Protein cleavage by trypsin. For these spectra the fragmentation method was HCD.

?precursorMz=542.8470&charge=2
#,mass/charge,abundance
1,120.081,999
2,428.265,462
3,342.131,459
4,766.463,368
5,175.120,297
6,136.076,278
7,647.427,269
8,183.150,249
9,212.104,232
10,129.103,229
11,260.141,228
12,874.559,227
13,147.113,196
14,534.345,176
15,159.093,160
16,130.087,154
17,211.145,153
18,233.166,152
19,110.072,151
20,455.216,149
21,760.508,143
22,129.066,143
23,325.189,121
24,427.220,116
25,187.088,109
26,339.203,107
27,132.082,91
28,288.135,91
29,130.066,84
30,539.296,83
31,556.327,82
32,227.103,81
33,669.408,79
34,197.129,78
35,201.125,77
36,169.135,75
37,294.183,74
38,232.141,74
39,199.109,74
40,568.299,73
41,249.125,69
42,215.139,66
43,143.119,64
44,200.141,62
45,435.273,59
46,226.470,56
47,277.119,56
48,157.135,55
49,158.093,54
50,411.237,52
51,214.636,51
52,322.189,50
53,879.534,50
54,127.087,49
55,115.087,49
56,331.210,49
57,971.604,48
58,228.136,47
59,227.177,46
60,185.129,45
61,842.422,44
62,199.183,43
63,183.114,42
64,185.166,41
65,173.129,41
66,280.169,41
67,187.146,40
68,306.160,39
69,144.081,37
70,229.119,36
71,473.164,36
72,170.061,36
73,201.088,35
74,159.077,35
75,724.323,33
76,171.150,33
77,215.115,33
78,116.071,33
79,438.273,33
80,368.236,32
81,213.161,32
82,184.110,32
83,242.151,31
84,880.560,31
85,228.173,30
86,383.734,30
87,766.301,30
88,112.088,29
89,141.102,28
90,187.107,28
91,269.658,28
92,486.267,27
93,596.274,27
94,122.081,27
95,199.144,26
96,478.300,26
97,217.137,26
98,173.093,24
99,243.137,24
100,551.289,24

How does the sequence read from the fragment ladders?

The neutral mass of the precursor (m/z 542.8470, 2+) is 1083.679 Da.

The y-ion series, read from the C-terminus, with a start of 19.018 (water plus a proton):
y1 175.120: +156.102 = R
y2 322.189: +147.069 = F
y3 435.273: +113.084 = L/I
y4 534.345: +99.072 = V
y5 647.427: +113.082 = L/I
y6 760.508: +113.081 = L/I
y7 874.559: +114.051 = N
y8 971.604: +97.045 = P
Step from the last y ion to MH+: 113.08 = L/I

The b-ion series, read from the N-terminus, with a start of 1.007 (one proton):
b2 211.145: +210.138 = a gap consistent with L/I + P
b3 325.189: +114.044 = N
b4 438.273: +113.084 = L/I

The matching sequence is LPNILVIFR, which has a calculated mass of 1083.680 Da. Caveat: nothing in these steps tells L from I.

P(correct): 99%
Assignments:
112.088,imm R-NH3
120.081,imm F
158.093,y1-NH3
175.120,y1
183.150,a2
211.145,b2
322.189,y2
325.189,b3
435.273,y3
438.273,b4
534.345,y4
647.427,y5
760.508,y6
874.559,y7
971.604,y8